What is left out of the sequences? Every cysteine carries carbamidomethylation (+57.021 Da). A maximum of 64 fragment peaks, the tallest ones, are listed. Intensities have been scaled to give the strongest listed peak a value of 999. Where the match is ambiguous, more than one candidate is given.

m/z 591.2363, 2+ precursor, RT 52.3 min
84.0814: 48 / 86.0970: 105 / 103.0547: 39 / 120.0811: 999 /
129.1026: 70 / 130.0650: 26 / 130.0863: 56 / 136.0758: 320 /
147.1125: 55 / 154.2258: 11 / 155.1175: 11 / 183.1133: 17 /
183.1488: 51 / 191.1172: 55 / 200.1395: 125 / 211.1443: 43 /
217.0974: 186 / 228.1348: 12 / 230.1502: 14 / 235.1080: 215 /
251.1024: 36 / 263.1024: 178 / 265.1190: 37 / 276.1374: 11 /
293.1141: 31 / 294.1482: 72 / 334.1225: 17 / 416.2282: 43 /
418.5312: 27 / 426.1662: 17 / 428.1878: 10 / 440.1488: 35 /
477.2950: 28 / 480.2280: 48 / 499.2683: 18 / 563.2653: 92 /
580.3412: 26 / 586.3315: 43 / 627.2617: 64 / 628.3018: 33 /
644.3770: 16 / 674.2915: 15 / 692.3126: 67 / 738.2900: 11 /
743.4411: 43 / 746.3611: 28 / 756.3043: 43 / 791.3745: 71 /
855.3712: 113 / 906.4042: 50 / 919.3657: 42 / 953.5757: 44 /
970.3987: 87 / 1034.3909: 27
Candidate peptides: {"FDYEM[Oxidation]WM[Oxidation]K": 0.99}
Modified residues: oxidation on M5 and oxidation on M7 | Formula: C54H72N10O16S2 | Calculated monoisotopic mass: 1180.4569 Da | Precursor error: +1.0 ppm | Explained intensity: 69% | Bond coverage: 7 of 7 | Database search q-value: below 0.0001 | Measured neutral mass: 1180.458 Da | Stretches of unproven order: none
Marked peaks: 84.0814 = imm(K-NH3) | 120.0811 = imm(F) | 129.1026 = y_1-H2O | 130.0863 = y_1-NH3 | 136.0758 = imm(Y) | 147.1125 = y_1 | 230.1502 = y_2-CH4SO | 235.1080 = a_2 | 263.1024 = b_2 | 265.1190 = internal YE-CO | 276.1374 = y_2-H2O | 293.1141 = internal YE | 294.1482 = y_2 | 334.1225 = internal M[Oxidation]W | 416.2282 = y_3-CH4SO | 426.1662 = b_3 | 440.1488 = internal YEM[Oxidation] | 480.2280 = y_3 | 563.2653 = y_4-CH4SO | 627.2617 = y_4 | 738.2900 = y_5-H2O | 756.3043 = y_5 | 855.3712 = y_6-CH4SO | 919.3657 = y_6 | 970.3987 = y_7-CH4SO | 1034.3909 = y_7

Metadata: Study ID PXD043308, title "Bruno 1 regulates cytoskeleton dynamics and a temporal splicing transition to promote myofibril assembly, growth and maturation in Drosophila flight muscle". The sample originates from Drosophila melanogaster. Sample conditions: material: flight muscle. Digestion protease: trypsin. The spectra come from Q Exactive HF, and fragmentation was by HCD.